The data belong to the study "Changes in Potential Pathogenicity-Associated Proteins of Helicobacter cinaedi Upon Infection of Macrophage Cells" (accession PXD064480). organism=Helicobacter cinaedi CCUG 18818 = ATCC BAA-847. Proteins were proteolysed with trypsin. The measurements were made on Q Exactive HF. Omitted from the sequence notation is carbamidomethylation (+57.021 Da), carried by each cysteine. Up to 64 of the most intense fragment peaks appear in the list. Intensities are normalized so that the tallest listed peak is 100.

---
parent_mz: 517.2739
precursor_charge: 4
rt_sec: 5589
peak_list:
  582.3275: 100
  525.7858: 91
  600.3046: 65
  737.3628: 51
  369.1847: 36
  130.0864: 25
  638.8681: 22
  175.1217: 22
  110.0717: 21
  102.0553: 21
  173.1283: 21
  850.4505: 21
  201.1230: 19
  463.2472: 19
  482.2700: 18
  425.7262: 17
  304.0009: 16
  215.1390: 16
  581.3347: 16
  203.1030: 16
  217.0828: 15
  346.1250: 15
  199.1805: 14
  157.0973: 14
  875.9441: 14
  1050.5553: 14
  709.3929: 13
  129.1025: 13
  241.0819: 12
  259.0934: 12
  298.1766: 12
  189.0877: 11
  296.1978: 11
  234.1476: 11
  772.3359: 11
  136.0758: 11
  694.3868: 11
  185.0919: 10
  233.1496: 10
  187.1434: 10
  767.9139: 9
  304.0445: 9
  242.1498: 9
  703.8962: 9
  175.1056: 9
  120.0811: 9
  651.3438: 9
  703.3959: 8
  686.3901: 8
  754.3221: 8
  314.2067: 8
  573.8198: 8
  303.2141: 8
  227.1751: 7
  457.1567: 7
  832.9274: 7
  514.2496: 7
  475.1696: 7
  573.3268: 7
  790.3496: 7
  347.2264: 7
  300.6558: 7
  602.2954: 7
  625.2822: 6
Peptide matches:
1) TTISEEEILSLLHHCKR [0.99]
Molecular formula: C88H148N26O29S
Theoretical neutral mass: 2065.0626 Da
Mass error: +1.9 ppm
Intensity explained: 80%
Backbone bonds with an ion: 14 of 16
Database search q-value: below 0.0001
Protein match: Oligoendopeptidase (pepF, A0AAI8QGY9)
Position in protein: 198-214
Protein's organism: Helicobacter cinaedi
Residues the ladder does not order: S4-E5
Interpreted peaks:
582.3275 y9^2
525.7858 y8^2
600.3046 y4
737.3628 y5
369.1847 y5^2
638.8681 y10^2
175.1217 y1
110.0717 Imm-H
102.0553 Imm-E
173.1283 internal IS-28
850.4505 y6
201.1230 internal IS
463.2472 y3
482.2700 y7^2
425.7262 y6^2
215.1390 internal TI
203.1030 b2
217.0828 internal SE
346.1250 internal SEE
199.1805 internal IL-28
875.9441 y14^2
1050.5553 y8
241.0819 internal EE-18
259.0934 internal EE
298.1766 b3-18
189.0877 internal SE-28
296.1978 internal ILS-18
772.3359 b7-18
694.3868 y11-18^2
185.0919 b2-18
187.1434 internal TI-28
767.9139 y12^2
703.8962 y11^2 13C
175.1056 a2
703.3959 y11^2
314.2067 internal ILS
573.8198 y9-17^2
303.2141 y2
227.1751 internal IL
514.2496 b5-18
475.1696 internal SEEE
573.3268 y9-18^2
790.3496 b7
300.6558 y4^2